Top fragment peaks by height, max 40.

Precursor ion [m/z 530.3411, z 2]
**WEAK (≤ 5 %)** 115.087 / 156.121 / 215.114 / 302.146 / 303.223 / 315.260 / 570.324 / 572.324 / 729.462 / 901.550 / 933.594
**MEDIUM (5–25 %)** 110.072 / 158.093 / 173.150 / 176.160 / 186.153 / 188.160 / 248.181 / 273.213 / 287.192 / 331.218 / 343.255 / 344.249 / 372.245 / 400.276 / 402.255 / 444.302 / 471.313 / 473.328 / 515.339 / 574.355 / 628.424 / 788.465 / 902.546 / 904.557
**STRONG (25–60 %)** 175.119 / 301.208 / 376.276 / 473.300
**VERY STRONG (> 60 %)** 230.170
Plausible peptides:
- [TMT6plex]-TLALISGR, 0.98
Calculated monoisotopic mass: 1058.6651 Da
Intensity explained: 44%
Backbone bonds with an ion: 5 of 7
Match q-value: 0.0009
Neutral mass: 1058.668 Da
Stretches of unproven order: I5-G7
Peak annotations:
ion	m/z
y1	175.119
y7	729.462
b1	331.218
b2	444.302
b3	515.339
b4	628.424
y1-NH3	158.093
y2-NH3	215.114
y3-NH3	302.146
a1	303.223
intact tag	230.170

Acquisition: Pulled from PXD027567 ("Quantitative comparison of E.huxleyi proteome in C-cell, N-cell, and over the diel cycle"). The sample was prepared from Emiliania huxleyi. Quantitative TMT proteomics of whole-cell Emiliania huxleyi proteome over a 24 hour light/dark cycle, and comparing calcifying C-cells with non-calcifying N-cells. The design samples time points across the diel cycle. Proteins were cut into peptides with trypsin. Instrument: Q Exactive HF, HCD.